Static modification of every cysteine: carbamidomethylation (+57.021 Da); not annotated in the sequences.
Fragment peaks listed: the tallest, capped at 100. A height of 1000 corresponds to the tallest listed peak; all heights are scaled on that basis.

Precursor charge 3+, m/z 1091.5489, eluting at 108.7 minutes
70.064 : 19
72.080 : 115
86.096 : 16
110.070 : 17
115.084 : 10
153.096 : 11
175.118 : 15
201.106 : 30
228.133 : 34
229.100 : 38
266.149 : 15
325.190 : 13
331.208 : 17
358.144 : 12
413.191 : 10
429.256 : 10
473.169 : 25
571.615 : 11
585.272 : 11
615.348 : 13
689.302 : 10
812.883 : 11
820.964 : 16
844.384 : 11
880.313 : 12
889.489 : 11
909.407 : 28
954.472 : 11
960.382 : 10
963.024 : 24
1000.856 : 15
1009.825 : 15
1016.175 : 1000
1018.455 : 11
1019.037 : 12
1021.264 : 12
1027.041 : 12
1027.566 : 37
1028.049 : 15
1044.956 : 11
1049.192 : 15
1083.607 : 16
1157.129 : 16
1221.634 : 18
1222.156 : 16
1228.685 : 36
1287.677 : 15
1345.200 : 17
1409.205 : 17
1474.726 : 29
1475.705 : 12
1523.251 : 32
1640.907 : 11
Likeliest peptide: AGVPMEDMEFIQFHPTTLPSTGVLITEGVR
ID confidence: highly likely
PTMs: none; Calculated mass: 3271.6257 Da; Error: -0.3 ppm; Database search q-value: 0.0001
Interpreted peaks: y1+ = 175.118, y3+ = 331.208, y12+ = 1228.685, y16+ = 1640.907, y16++ = 820.964, y17++ = 889.489, y18++ = 963.024, y19++ = 1027.041, y20++ = 1083.607, y21++ = 1157.129, y22++ = 1221.634, y25++ = 1409.205, y26++ = 1474.726, y27++ = 1523.251, b3+ = 228.133, b4+ = 325.190, b6+ = 585.272, b9+ = 960.382, y10-NH3+ = 1027.566, internal PME = 358.144, internal QFH = 413.191, internal PMED = 473.169, immonium P = 70.064, immonium V = 72.080, immonium L/I = 86.096, immonium H = 110.070

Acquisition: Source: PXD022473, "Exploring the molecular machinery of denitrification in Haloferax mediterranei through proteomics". Sample: Haloferax mediterranei ATCC 33500. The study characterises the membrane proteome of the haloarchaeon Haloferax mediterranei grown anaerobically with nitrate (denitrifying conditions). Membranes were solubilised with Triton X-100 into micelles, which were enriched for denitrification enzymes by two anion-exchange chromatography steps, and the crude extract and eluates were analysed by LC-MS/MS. The sample: strain: R-4 (ATCC 33500); material: membrane fraction (detergent micelles); genotype: wild type; treatment: anaerobic with 50 mM nitrate (denitrifying); time: 6 days anaerobic incubation; medium: 20% salt water with 0.5% yeast extract; extract: Triton X-100 solubilised membrane proteins; method: reversed-phase peptide LC, positive ESI QTOF, Auto MS/MS. For digestion, trypsin was used. Fragmentation method: CID.